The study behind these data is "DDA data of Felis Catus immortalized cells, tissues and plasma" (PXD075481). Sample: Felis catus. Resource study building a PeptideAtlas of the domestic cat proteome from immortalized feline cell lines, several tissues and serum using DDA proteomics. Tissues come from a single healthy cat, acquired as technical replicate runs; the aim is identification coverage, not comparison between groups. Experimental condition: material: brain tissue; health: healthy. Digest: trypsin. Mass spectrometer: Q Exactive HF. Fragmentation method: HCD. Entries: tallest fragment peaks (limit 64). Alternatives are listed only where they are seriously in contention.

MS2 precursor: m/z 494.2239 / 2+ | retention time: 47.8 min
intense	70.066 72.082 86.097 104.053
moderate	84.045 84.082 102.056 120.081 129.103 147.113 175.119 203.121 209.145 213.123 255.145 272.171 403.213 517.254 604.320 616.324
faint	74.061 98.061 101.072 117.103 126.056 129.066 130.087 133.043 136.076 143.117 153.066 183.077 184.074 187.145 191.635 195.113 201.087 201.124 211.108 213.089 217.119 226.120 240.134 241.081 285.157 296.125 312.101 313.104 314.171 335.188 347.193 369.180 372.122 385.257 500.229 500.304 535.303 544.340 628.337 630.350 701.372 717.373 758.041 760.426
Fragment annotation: 175.119 y(1) | 272.171 y(2) | 403.213 y(3) | 517.254 y(4) | 616.324 y(5) | 241.081 b(2) | 372.122 b(3) | 255.145 y(2)-NH3 | 500.229 y(4)-NH3 | 84.045 a(1) | 213.089 a(2) | 70.066 immonium P | 72.082 immonium V | 101.072 immonium Q | 102.056 immonium E | 104.053 immonium M
Suggested sequence: [-17.0265]-QEMVNMPR - 0.99
Modified residues: cyclisation to pyroglutamate on the N-terminus
Explained intensity: 52%
Measured neutral mass: 986.433 Da